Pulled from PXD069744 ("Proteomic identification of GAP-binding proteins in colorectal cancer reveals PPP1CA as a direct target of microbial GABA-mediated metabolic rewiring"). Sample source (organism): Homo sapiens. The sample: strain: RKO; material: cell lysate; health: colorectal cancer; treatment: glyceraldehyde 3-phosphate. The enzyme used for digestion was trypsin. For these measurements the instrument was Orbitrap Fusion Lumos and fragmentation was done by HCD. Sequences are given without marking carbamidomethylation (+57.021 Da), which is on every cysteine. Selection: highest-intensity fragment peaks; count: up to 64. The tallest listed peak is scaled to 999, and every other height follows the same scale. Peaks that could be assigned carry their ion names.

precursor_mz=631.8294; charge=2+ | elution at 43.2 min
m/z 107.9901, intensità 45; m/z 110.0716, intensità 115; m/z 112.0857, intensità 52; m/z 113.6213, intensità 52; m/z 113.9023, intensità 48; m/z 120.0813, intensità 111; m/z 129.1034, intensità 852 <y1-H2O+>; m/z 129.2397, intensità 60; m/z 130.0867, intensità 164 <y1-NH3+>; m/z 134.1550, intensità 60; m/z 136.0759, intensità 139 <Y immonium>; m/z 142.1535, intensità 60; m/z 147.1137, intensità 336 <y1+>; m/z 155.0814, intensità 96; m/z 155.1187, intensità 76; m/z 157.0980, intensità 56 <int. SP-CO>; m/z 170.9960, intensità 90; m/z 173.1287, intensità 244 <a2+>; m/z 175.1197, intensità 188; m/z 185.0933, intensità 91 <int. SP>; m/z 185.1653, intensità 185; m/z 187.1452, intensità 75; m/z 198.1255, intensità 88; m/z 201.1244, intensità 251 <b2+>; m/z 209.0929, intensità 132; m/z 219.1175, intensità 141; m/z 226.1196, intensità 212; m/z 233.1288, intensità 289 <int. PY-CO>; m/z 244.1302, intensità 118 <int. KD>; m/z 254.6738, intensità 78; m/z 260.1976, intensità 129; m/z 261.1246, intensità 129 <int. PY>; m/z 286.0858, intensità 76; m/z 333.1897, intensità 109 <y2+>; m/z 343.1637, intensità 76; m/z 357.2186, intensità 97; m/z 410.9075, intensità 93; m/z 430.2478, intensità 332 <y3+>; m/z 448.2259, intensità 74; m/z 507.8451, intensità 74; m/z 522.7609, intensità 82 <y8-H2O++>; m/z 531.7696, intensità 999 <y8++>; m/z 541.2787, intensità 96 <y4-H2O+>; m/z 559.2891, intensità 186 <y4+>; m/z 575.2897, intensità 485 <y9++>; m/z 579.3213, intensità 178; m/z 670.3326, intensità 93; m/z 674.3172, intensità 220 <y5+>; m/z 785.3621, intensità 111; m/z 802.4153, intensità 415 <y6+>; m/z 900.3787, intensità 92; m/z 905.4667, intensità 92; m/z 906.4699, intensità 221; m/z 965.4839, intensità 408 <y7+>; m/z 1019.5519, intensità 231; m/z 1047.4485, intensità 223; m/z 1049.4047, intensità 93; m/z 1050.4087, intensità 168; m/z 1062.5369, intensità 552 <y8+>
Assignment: ISPYKDEPWK 99%
Modified residues: none; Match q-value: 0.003; Species: Homo sapiens; Residues the ladder does not order: none